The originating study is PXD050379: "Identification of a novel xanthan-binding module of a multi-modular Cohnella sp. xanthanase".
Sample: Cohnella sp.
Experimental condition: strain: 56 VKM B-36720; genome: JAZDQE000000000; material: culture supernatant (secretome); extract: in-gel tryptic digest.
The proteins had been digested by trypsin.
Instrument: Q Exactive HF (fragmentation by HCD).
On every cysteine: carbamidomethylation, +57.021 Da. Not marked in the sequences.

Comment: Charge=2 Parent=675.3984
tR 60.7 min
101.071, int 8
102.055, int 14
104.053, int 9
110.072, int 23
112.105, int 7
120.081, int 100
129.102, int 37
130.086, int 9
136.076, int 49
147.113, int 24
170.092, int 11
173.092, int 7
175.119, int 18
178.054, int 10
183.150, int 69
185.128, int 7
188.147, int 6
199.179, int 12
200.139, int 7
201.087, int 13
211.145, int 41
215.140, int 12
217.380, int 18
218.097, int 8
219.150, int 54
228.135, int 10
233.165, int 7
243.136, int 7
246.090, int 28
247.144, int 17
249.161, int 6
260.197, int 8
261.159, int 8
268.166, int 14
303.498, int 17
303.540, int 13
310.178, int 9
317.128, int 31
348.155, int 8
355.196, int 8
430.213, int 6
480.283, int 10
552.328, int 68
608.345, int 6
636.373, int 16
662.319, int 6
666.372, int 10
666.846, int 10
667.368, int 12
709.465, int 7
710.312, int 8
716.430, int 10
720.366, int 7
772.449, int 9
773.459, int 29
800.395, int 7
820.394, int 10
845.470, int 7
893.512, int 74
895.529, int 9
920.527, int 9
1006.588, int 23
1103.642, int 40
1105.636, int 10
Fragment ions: 147.113: y1+ | 260.197: y2+ | 480.283: y4+ | 636.373: y6+ | 893.512: y9+ | 1006.588: y10+ | 1103.642: y11+ | 552.328: y11++ | 247.144: b2+ | 129.102: y1-H2O+ | 130.086: y1-NH3+ | 310.178: y6-NH3++ | 219.150: a2+ | 183.150: int. PL-CO | 211.145: int. PL | 268.166: int. PLG | 355.196: int. PLGS | 120.081: immonium F | 136.076: immonium Y
ID: VFPLGSLGVGYLK (confidence 99%)
Mass error: +5.0 ppm
Matched intensity: 57%
Backbone bonds with an ion: 7 of 12
Residues the ladder does not order: V1-F2, G5-L7, G8-V9, G10-Y11